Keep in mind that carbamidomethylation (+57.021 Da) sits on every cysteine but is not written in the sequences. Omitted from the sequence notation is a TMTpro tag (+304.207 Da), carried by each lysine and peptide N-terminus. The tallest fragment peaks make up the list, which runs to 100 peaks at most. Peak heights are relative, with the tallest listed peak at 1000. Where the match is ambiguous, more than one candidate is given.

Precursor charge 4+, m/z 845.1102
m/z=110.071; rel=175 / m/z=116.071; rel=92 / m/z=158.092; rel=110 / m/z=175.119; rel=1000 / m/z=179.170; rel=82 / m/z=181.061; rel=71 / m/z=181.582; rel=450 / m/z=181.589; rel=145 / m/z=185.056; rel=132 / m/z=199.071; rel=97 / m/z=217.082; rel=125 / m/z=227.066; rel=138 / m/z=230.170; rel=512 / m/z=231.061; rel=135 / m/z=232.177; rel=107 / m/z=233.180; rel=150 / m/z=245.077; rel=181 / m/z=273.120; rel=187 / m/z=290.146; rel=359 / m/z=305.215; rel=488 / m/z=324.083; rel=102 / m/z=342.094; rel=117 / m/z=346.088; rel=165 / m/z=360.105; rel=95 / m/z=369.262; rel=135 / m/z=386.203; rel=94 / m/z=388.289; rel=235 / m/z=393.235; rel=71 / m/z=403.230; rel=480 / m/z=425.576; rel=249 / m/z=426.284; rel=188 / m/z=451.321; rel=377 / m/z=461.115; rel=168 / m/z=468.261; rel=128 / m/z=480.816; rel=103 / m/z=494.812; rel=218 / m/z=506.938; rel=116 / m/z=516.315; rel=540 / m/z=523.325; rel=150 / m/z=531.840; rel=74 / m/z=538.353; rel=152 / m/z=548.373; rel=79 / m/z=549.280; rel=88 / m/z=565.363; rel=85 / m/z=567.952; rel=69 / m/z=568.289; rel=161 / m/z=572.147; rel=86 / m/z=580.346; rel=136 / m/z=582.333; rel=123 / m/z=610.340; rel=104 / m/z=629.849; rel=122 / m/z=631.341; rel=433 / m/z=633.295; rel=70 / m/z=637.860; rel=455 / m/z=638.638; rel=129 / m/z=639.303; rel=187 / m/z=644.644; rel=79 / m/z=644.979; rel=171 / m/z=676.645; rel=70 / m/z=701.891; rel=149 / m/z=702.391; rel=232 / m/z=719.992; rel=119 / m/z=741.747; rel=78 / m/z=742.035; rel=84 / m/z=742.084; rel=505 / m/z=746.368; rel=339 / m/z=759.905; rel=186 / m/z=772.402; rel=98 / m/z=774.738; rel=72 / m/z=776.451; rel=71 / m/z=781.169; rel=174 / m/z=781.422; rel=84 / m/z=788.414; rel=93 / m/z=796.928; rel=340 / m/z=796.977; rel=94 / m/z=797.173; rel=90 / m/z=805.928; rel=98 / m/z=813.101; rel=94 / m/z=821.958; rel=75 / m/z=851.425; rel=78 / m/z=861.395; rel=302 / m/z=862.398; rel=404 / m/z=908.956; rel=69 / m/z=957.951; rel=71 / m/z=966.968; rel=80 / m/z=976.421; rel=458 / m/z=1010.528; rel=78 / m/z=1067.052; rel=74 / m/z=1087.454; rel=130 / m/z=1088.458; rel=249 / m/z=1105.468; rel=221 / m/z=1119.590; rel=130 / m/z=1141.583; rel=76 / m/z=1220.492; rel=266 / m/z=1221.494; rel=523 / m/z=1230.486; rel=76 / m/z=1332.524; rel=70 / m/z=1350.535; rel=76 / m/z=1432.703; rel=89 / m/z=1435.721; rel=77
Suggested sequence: KNHGNDQDS[Phospho]DNDEDEDDDDIIDR
Estimated probability: 99%
Modified residues: phosphorylation on S9
Molecular formula: C118[13C]14H204N35[15N]4O62P
Precursor mass error: +0.6 ppm
Explained intensity: 49%
Backbone bonds with an ion: 17 of 22
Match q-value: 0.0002
Precursor neutral mass: 3376.412 Da
Annotated peaks: 110.071 -> Imm-H | 158.092 -> y1-NH3 | 175.119 -> y1 | 217.082 -> internal-DE-CO | 227.066 -> internal-DE-H2O | 231.061 -> internal-DD | 245.077 -> internal-DE | 273.120 -> y2-NH3 | 290.146 -> y2 | 305.215 -> cleaved tag | 342.094 -> internal-DED-H2O | 346.088 -> internal-DDD | 360.105 -> internal-DED | 369.262 -> b1²⁺ | 386.203 -> y3-NH3 | 403.230 -> y3 | 425.576 -> b6³⁺ | 426.284 -> b2²⁺ | 461.115 -> internal-DDDD | 468.261 -> b7³⁺ | 494.812 -> b3²⁺ | 516.315 -> y4 | 523.325 -> b4²⁺ | 580.346 -> b5²⁺ | 631.341 -> y5 | 637.860 -> b6²⁺ | 701.891 -> b7²⁺ | 702.391 -> b7²⁺ iso1 | 746.368 -> y6 | 851.425 -> b10-H3PO4²⁺ | 861.395 -> y7 | 976.421 -> y8 | 1087.454 -> y9-H2O | 1105.468 -> y9 | 1220.492 -> y10

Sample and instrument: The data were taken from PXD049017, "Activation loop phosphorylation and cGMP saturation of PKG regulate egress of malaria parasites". This sample is of Plasmodium falciparum 3D7 origin. Recorded for this sample: strain: 3D7; material: schizonts; treatment: compound 2 for 2 h then washout for 15 min; extract: phosphopeptides (SMOAC TiO2 and Fe-NTA), high pH reversed-phase fraction; tmt mix: PKG-GFP control, pkg T695A and pkg T695E lines (rapamycin treated), 3 biological x 2 technical replicates; fraction: 4. Peptides were generated by digestion with trypsin. Spectra were acquired by HCD fragmentation; the instrument was Orbitrap Eclipse.